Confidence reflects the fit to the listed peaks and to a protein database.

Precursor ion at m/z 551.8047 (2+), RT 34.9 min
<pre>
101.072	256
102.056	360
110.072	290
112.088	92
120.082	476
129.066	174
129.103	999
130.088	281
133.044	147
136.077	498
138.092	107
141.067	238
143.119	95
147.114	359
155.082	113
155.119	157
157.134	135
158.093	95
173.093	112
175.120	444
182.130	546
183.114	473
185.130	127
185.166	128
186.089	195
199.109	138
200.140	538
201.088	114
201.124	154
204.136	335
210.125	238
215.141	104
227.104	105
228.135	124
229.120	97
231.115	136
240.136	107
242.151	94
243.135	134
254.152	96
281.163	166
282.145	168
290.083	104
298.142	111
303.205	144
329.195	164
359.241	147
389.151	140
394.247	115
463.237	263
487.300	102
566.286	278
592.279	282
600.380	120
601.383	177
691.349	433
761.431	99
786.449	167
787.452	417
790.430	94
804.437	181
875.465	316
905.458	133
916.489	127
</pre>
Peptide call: QVALVEC[Carbamidomethyl]VGK (confidence 0.99)
PTMs: carbamidomethylation on C7; Elemental formula: C47H83N13O15S; Bonds covered: 8 of 9; Protein match: Activin receptor type-1-like (ACVRL1, P37023); Protein positions: 201-210; Measured neutral mass: 1101.595 Da; Residues whose order the peaks leave open: Q1-V2
Assignments: a1 at 101.072, immonium E at 102.056, y1-H2O at 129.103, y1-NH3 at 130.088, immonium C(cam) at 133.044, y1 at 147.114, a2 at 200.140, y2 at 204.136, b2-H2O at 210.125, b2 at 228.135, b3-H2O at 281.163, b3-NH3 at 282.145, y3 at 303.205, internal-VEC[Carbamidomethyl] at 389.151, b4-H2O at 394.247, y4 at 463.237, y5 at 592.279, y6 at 691.349, y7 at 804.437, y8 at 875.465

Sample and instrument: Origin (species): Homo sapiens. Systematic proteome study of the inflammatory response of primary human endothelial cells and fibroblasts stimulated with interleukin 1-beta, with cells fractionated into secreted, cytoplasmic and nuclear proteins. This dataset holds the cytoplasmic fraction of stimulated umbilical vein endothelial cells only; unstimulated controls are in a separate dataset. Experimental condition: strain: HUVEC (primary human umbilical vein endothelial cells); material: endothelial cells; treatment: interleukin 1-beta; extract: cytoplasmic fraction; method: Q Exactive, data-dependent acquisition, label-free. Protein digestion was performed with trypsin. Tandem mass spectra were obtained by HCD.